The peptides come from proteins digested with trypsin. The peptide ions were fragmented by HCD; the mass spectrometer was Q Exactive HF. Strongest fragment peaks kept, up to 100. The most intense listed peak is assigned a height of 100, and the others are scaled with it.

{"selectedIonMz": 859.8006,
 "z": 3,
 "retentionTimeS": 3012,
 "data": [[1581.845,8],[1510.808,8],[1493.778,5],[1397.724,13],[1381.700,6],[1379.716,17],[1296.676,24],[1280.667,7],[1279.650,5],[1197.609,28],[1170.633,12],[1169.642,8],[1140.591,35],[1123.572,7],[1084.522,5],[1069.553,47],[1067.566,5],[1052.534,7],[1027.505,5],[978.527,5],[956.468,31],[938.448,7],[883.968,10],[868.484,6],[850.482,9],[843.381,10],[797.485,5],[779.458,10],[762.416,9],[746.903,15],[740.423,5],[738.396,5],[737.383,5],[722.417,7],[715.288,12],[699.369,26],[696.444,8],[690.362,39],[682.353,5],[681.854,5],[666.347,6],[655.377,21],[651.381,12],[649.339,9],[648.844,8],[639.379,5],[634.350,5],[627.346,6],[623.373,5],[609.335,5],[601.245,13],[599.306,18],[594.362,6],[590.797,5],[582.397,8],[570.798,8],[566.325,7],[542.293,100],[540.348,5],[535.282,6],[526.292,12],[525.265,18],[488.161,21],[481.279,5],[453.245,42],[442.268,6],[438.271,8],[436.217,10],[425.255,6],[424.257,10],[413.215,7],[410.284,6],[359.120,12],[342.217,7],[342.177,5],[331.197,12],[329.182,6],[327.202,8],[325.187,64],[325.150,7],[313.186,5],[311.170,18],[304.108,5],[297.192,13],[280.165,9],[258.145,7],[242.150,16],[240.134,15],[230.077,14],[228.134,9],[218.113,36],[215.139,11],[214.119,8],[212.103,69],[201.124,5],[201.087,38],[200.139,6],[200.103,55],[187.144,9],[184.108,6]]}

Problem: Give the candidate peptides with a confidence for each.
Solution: NDEELNKLLAGVTIAQGGVLPNIQA (confident)

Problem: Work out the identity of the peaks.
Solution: y2 = 218.113, y3 = 331.197, y5 = 542.293, y6 = 655.377, y9 = 868.484, b2 = 230.077, b3 = 359.120, b4 = 488.161, b5 = 601.245, b6 = 715.288, b7 = 843.381, b8 = 956.468, b9 = 1069.553, b9++ = 535.282, b10 = 1140.591, b10++ = 570.798, b11 = 1197.609, b11++ = 599.306, b12 = 1296.676, b12++ = 648.844, b13 = 1397.724, b13++ = 699.369, b14 = 1510.808, b15 = 1581.845, b17++ = 883.968, y2-H2O = 200.103, y2-NH3 = 201.087, y3-H2O = 313.186, y5-NH3 = 525.265, b8-H2O = 938.448, b9-NH3 = 1052.534, b11-NH3++ = 590.797, b12-NH3 = 1279.650, b13-H2O = 1379.716, b13-H2O++ = 690.362, b14-NH3 = 1493.778, b14-H2O++ = 746.903, int. PN-CO = 184.108, int. TI-CO = 187.144, int. LN-CO = 200.139, int. VT = 201.124, int. PN = 212.103, int. GGV = 214.119, int. TI = 215.139, int. LN = 228.134, int. GVT-H2O = 240.134, int. IQ = 242.150, int. GVT = 258.145, int. LPN = 325.187, int. GGVL = 327.202, int. AGVT = 329.182, int. QGGV = 342.177, int. VLPN = 424.257, int. LPNI = 438.271, int. PNIQ = 453.245

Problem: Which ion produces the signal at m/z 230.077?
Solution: The peak at m/z 230.077 comes from b2, that is, the first 2 residues (ND), charge 1+.